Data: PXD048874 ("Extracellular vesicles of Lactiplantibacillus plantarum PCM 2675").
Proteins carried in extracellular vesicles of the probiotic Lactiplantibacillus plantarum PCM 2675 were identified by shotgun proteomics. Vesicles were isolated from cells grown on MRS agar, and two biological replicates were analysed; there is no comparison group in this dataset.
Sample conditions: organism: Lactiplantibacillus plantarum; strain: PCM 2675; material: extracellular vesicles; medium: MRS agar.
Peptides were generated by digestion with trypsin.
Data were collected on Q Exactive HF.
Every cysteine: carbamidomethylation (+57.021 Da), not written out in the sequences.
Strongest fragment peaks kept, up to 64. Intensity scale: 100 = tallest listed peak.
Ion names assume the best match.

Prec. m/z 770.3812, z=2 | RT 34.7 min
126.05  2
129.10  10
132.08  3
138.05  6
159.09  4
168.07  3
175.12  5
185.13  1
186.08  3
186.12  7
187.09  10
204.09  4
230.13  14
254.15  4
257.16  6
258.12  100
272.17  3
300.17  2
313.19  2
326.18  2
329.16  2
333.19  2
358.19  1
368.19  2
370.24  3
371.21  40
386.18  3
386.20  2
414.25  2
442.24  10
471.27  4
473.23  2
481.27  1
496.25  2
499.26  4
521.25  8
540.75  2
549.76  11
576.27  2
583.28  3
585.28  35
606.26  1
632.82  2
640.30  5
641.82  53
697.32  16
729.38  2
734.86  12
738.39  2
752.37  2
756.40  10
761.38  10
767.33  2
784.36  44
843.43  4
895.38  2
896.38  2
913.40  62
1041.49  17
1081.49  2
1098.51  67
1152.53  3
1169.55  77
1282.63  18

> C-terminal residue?
It is arginine (R).

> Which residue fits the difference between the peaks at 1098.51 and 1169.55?
That is a gap of 71.04, so it matches alanine (A) (residue mass 71.04).

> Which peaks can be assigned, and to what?
| m/z | ion |
|---|---|
| 175.12 | y1 |
| 333.19 | y3 |
| 496.25 | y4 |
| 583.28 | y5 |
| 640.30 | y6 |
| 697.32 | y7 |
| 784.36 | y8 |
| 913.40 | y9 |
| 1041.49 | y10 |
| 521.25 | y10^2+ |
| 1098.51 | y11 |
| 549.76 | y11^2+ |
| 1169.55 | y12 |
| 585.28 | y12^2+ |
| 1282.63 | y13 |
| 641.82 | y13^2+ |
| 734.86 | y14^2+ |
| 258.12 | b2 |
| 371.21 | b3 |
| 442.24 | b4 |
| 499.26 | b5 |
| 756.40 | b7 |
| 843.43 | b8 |
| 767.33 | y8-NH3 |
| 895.38 | y9-H2O |
| 1081.49 | y11-NH3 |
| 540.75 | y11-H2O^2+ |
| 1152.53 | y12-NH3 |
| 576.27 | y12-H2O^2+ |
| 632.82 | y13-H2O^2+ |
| 738.39 | b7-H2O |
| 230.13 | a2 |
| 414.25 | a4 |
| 471.27 | a5 |
| 761.38 | p-H2O^2+ |
| 185.13 | int(IA) |
| 186.12 | int(GK) |
| 257.16 | int(AGK) |
| 272.17 | int(WI-CO) |
| 300.17 | int(WI) |
| 370.24 | int(IAGK) |
| 386.20 | int(AGKE) |
| 159.09 | immonium W |
| 896.38 | y9-H2O isotope |

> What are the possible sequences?
AWIAGKESGGSYSAR
Certainty: very high

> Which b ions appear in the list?
b2, b3, b4, b5, b7 and b8.